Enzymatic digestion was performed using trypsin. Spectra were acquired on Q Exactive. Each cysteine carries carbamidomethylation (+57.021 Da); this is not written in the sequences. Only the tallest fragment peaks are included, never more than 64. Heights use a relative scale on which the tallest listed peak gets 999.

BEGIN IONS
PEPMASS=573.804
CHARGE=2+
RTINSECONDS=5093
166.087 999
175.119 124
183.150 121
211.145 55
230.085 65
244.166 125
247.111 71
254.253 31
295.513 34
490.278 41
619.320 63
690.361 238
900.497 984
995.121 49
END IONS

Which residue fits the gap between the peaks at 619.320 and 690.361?
Taking the difference yields 71.041, in agreement with alanine (A), residue mass 71.037.

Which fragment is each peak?
175.119 → y1
183.150 → internal PL-CO
211.145 → internal PL
247.111 → b2
490.278 → y4
619.320 → y5
690.361 → y6
900.497 → y8

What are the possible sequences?
VM[Oxidation]PLAEMLAR (firm)

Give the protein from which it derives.
Uncharacterized protein (THAPSDRAFT_36107, B8C8S2, Thalassiosira pseudonana), residues 51 to 60.

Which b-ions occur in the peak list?
b2.

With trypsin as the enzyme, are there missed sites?
It has none.